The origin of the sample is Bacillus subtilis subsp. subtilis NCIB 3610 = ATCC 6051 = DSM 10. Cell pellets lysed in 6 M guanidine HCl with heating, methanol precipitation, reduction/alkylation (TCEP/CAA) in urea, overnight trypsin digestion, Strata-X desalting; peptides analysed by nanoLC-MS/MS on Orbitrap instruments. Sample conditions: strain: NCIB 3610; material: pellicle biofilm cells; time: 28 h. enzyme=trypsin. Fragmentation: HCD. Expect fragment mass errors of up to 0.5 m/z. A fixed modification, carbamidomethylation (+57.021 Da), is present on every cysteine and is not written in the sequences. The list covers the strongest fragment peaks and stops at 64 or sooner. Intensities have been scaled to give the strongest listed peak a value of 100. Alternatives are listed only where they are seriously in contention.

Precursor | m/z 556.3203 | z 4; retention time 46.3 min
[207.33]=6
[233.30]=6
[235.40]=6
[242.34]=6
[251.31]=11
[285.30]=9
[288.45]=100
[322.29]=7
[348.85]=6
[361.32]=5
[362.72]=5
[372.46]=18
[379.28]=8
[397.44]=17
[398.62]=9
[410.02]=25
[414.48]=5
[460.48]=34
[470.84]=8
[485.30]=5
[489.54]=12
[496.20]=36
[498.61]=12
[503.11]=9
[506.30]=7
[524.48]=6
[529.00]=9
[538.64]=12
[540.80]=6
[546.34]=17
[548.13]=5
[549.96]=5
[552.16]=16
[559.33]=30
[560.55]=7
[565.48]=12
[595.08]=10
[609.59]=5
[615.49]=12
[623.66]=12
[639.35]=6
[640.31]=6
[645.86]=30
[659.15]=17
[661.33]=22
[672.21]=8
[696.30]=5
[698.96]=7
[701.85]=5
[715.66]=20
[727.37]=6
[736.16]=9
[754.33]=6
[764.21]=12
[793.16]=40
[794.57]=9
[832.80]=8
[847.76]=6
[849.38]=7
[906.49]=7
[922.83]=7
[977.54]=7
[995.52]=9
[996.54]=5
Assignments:
288.45  y2
460.48  y4
559.33  y5
348.85  y6++
397.44  y7++
906.49  y8
489.54  y9++
372.46  y10+++
672.21  y12++
736.16  y13++
529.00  y14+++
922.83  y16++
661.33  y17+++
242.34  b2
379.28  b3
639.35  b5
995.52  b8
498.61  b8++
623.66  b10++
659.15  b11++
715.66  b12++
764.21  b13++
832.80  b14++
645.86  b17+++
361.32  b3-H2O
410.02  y11+++ or b10-H2O+++
552.16  p-H2O++++
996.54  b8 13C
Potential peptides: {"KLHFLLQDLHALPHVGDIR": 0.99}
Modified residues: none
Monoisotopic mass: 2221.2484 Da
Error: +1.7 ppm
Matched intensity: 59%
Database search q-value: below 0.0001
Taxon: Bacillus subtilis
Precursor neutral mass: 2221.252 Da
Order not fixed by the main ion series: K1-L2, F4-L5, G16-D17, I18-R19